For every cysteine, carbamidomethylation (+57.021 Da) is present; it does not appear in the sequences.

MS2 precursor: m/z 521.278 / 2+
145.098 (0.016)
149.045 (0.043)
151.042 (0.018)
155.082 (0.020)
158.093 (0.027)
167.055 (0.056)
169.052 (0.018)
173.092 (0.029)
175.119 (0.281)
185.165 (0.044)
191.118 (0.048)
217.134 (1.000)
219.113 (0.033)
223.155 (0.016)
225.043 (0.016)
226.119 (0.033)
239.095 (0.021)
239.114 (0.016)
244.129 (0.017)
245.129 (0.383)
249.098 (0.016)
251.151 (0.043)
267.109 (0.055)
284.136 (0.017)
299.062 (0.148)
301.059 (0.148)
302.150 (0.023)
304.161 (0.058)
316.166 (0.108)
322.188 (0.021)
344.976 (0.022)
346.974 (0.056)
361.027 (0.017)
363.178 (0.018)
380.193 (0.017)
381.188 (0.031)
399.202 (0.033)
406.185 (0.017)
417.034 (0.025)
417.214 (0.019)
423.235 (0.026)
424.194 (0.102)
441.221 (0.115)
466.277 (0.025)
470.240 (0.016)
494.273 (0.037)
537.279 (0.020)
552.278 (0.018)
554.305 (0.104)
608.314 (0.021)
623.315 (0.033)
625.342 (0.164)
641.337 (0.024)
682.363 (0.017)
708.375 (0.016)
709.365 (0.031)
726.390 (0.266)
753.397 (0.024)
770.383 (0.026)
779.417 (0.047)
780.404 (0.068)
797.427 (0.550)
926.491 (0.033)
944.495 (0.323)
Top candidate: PFATALHER
Estimated probability: 0.99
PTMs: none
Chemical formula: C47H72N14O13
Backbone bonds with an ion: 8 of 8
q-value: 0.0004
Protein's organism: Equus caballus
Observed mass: 1040.541 Da
Cleavage: one end was not made by the enzyme
Order taken from the database: none
Fragment assignments: 145.098 is internal AT-CO, 155.082 is internal AT-H2O, 158.093 is y1-NH3, 173.092 is internal AT, 175.119 is y1, 191.118 is internal FA-CO, 217.134 is a2, 219.113 is internal FA, 223.155 is internal LH-CO, 226.119 is internal ATA-H2O, 239.114 is internal HE-CO, 244.129 is internal ATA, 245.129 is b2, 249.098 is internal HE-H2O, 251.151 is internal LH, 267.109 is internal HE, 304.161 is y2, 316.166 is b3, 322.188 is internal ALH, 380.193 is internal LHE, 399.202 is b4-H2O, 417.214 is b4, 423.235 is internal TALH, 424.194 is y3-NH3, 441.221 is y3, 470.240 is b5-H2O, 537.279 is y4-NH3, 554.305 is y4, 608.314 is y5-NH3, 625.342 is y5, 708.375 is y6-H2O, 709.365 is y6-NH3, 726.390 is y6, 779.417 is y7-H2O, 780.404 is y7-NH3, 797.427 is y7, 926.491 is y8-H2O, 944.495 is y8

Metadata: Species sampled: Equus caballus. Sample conditions: material: synovial fluid; health: osteochondrosis; extract: ProteoMiner low-abundance protein enrichment, on-bead tryptic digest. Digest: trypsin. Acquisition instrument: Q Exactive.